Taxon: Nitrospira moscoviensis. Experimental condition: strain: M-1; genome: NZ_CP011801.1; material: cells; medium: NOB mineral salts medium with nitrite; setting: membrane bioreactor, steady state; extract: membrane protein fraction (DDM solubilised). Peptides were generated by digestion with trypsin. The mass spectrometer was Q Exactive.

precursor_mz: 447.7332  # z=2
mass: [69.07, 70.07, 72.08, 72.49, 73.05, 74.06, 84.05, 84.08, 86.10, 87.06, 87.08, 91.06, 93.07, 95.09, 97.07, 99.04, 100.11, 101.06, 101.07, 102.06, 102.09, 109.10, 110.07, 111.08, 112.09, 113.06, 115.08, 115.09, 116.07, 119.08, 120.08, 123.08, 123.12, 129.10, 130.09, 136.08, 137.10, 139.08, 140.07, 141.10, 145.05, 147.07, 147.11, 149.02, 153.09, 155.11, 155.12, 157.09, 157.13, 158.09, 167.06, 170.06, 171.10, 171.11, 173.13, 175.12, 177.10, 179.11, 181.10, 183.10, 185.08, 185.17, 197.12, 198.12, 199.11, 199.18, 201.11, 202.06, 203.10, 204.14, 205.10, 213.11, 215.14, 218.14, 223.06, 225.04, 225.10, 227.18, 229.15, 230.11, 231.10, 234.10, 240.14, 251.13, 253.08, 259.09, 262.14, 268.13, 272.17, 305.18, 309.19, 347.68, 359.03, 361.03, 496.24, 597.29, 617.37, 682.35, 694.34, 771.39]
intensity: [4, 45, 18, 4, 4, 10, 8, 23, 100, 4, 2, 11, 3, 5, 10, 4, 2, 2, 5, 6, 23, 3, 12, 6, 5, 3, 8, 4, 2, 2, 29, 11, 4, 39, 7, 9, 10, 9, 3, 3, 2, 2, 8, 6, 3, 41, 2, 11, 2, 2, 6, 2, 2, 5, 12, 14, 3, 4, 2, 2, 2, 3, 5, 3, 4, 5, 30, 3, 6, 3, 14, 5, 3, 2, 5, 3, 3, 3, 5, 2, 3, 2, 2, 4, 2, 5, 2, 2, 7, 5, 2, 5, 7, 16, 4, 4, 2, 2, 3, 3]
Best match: LSPTSFDK, fairly high, 95%
Modified residues: none
Calculated mass: 893.4494 Da
Precursor error: +2.7 ppm
Cleavages seen: 5 of 7
Protein: Putative Efflux transporter, membrane fusion protein (NITMOv2_4292, A0A0K2GIH5)
Residues: 340-347
Organism: Nitrospira moscoviensis
Precursor neutral mass: 893.452 Da
Residues the ladder does not order: L1-S2, S5-F6
Assigned peaks:
70.07 → imm(P)
74.06 → imm(T)
84.08 → imm(K-NH3)
86.10 → imm(L/I)
120.08 → imm(F)
129.10 → y1-H2O
130.09 → y1-NH3
147.11 → y1
173.13 → a2
262.14 → y2
347.68 → y6++
496.24 → y4
597.29 → y5
694.34 → y6